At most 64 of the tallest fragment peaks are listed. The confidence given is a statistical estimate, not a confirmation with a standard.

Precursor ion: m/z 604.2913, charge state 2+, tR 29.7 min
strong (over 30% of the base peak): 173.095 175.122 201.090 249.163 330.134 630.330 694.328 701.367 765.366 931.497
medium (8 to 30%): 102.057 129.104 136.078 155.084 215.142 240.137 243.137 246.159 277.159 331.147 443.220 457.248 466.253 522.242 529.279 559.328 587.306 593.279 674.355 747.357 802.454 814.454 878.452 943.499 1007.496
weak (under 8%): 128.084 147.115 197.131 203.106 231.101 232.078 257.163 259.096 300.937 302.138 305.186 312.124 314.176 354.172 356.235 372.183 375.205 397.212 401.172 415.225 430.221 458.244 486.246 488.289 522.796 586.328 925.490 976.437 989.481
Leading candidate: AEELATAM[Oxidation]EAR 0.99
Precursor mass error: +10.8 ppm
Intensity explained: 66%
Backbone bonds with an ion: 9 of 10
Observed mass: 1206.568 Da
Stretches of unproven order: A1-E2
Fragment annotation: 102.06 is imm E, 173.10 is a2, 175.12 is y1, 201.09 is b2, 215.14 is internal-EL-28, 231.10 is internal-EE-28, 243.14 is internal-EL, 246.16 is y2, 259.10 is internal-EE, 302.14 is a3, 312.12 is b3-18, 314.18 is internal-ELA, 330.13 is b3, 354.17 is internal-EEL-18, 372.18 is internal-EEL, 375.21 is y3, 415.23 is a4, 443.22 is b4, 458.24 is y4-64, 522.24 is y4, 529.28 is y5-64, 593.28 is y5, 630.33 is y6-64, 694.33 is y6, 701.37 is y7-64, 747.36 is y7-18, 765.37 is y7, 814.45 is y8-64, 878.45 is y8, 943.50 is y9-64, 989.48 is y9-18, 1007.50 is y9

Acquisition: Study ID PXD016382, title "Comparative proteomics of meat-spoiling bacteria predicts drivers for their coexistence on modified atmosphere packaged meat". Experimental condition: material: bacterial cells; medium: meat simulation medium; time: exponential growth phase. The peptides result from digestion with trypsin. These are HCD spectra acquired on Q Exactive HF-X.